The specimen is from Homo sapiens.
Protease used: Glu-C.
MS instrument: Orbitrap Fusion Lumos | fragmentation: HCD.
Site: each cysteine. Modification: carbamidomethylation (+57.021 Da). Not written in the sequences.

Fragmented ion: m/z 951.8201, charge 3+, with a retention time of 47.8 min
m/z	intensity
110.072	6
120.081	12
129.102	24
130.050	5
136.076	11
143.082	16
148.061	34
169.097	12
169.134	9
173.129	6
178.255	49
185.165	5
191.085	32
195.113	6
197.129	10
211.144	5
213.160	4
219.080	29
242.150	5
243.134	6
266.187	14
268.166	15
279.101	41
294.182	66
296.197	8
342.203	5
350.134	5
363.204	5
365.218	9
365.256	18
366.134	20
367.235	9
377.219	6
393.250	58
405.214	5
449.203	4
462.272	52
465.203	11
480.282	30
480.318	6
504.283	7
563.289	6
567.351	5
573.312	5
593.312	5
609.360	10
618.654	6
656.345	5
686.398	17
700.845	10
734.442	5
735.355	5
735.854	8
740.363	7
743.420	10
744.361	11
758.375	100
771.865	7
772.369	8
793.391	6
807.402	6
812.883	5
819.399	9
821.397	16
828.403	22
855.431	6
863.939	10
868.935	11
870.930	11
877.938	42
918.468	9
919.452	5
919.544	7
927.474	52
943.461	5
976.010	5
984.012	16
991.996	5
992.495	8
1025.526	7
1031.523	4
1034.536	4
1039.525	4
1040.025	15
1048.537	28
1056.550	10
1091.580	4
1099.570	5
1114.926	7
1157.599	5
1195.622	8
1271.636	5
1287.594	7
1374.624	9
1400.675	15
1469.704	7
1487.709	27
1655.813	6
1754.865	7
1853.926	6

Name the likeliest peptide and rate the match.
LPTRAFGPSETNESPAVVLEPPVVSME [very high]

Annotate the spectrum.
| m/z | ion |
|---|---|
| 758.375 | y7 |
| 294.182 | b3-H2O |
| 393.250 | int. PPVV |
| 927.474 | b18++ |
| 877.938 | b17++ |
| 279.101 | y2 |
| 148.061 | y1 |
| 191.085 | int. SM-CO |
| 480.282 | int. PPVVS |
| 219.080 | int. SM |
| 1048.537 | b20++ |
| 1487.709 | b14 |
| 828.403 | b16++ |
| 366.134 | y3 |
| 686.398 | b6 |
| 984.012 | b19++ |
| 1040.025 | b20-NH3++ |
| 268.166 | int. PAV |
| 1400.675 | b13 |
| 120.081 | F immonium |
| 169.097 | int. PA |
| 868.935 | b17-H2O++ |
| 465.203 | y4 |
| 744.361 | b14++ |
| 1056.550 | b10 |
| 197.129 | int. PV |
| 609.360 | int. PAVVLE |
| 700.845 | b13++ |
| 743.420 | b7 |
| 169.134 | int. PV-CO |
| 918.468 | b18-H2O++ |
| 367.235 | int. PAVV |
| 819.399 | b16-H2O++ |
| 735.854 | b14-NH3++ |
| 296.197 | int. PVV |
| 1754.865 | b17 |
| 1469.704 | b14-H2O |
| 740.363 | y7-H2O |
| 243.134 | int. LE |
| 1853.926 | b18 |
| 195.113 | int. PP |
| 480.318 | int. PAVVL |
| 1655.813 | b16 |
| 363.204 | b7-H2O++ |
| 735.355 | b14-H2O++ |
| 185.165 | int. VL-CO |
| 1099.570 | y10 |
| 573.312 | int. PTRAF |
| 1271.636 | b12 |
| 130.050 | y1-H2O |
| 342.203 | int. VLE |
| 211.144 | b2 |
| 1157.599 | b11 |
| 213.160 | int. VL |
| 1039.525 | b10-NH3 |

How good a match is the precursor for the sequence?
The m/z calculates to 951.8161, so the error is +4.2 ppm.